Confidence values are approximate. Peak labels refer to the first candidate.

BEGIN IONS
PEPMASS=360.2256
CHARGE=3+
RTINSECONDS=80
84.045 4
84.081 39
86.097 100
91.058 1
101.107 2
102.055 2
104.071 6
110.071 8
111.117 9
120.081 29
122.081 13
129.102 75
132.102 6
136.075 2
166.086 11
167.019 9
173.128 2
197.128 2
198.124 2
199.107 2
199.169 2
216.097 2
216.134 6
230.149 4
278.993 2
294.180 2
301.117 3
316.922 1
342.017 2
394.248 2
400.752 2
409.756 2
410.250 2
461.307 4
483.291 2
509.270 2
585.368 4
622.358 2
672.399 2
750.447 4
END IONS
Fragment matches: 166.086 = y1; 294.180 = y2; 509.270 = y4; 622.358 = y5; 750.447 = y6; 483.291 = y8^2; 173.128 = a2; 198.124 = int. SK-H2O; 216.097 = int. NT; 216.134 = int. SK; 230.149 = int. TK; 84.081 = imm(K-NH3); 86.097 = imm(L/I); 101.107 = imm(K); 120.081 = imm(F)
Rank 1: ISKKINTKF (99%)
Chemical formula: C50H87N13O13
Theoretical neutral mass: 1077.6546 Da
Precursor mass error: +0.3 ppm
Matched intensity: 55%
Cleavages seen: 6 of 8

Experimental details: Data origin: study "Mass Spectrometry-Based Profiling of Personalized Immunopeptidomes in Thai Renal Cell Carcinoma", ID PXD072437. The sample was prepared from Homo sapiens. Sample conditions: material: kidney tumour tissue; clinical group: renal cell carcinoma; extract: HLA class I immunopeptides (W6/32 immunoprecipitation); fraction: 1. These peptides were analyzed without prior protease digestion. The instrument in this experiment was Q Exactive HF.